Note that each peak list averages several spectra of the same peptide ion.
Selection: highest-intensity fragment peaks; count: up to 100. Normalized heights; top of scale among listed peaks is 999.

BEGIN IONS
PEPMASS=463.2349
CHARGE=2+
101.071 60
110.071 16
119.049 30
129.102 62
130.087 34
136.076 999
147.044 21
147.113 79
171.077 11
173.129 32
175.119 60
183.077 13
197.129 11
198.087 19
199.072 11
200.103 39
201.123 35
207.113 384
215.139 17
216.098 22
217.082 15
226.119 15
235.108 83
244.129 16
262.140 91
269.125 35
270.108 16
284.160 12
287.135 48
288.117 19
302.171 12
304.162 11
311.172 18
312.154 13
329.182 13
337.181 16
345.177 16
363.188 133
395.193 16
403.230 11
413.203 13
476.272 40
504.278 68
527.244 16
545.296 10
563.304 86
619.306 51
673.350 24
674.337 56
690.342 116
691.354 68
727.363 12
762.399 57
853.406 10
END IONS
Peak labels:
- Imm-Q, 101.07
- y1-18, 129.10
- y1-17, 130.09
- Imm-Y, 136.08
- y1, 147.11
- SL-28 internal, 173.13
- LT-18 internal, 197.13
- QS-18 internal, 198.09
- TD-18 internal, 199.07
- AQ internal, 200.10
- SL internal, 201.12
- a2, 207.11
- LT internal, 215.14
- QS internal, 216.10
- TD internal, 217.08
- b2, 235.11
- y2-18, 244.13
- y2, 262.14
- AQS-18 internal, 269.13
- SLT-18 internal, 284.16
- AQS internal, 287.14
- SLT internal, 302.17
- QSL-18 internal, 311.17
- QSL internal, 329.18
- y6-18^2+, 337.18
- y3-18, 345.18
- y3, 363.19
- y4, 476.27
- y5-18, 545.30
- y6-18, 673.35
- y6-17, 674.34
- y7, 762.40
Proposed peptide: YAQSLTDK
Posterior probability: 0.99
Chemical formula: C40H64N10O15
Matched intensity: 78%
Backbone bonds with an ion: 6 of 7
Stretches of unproven order: Q3-S4

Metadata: Source species: Escherichia coli. Fragmentation used: HCD.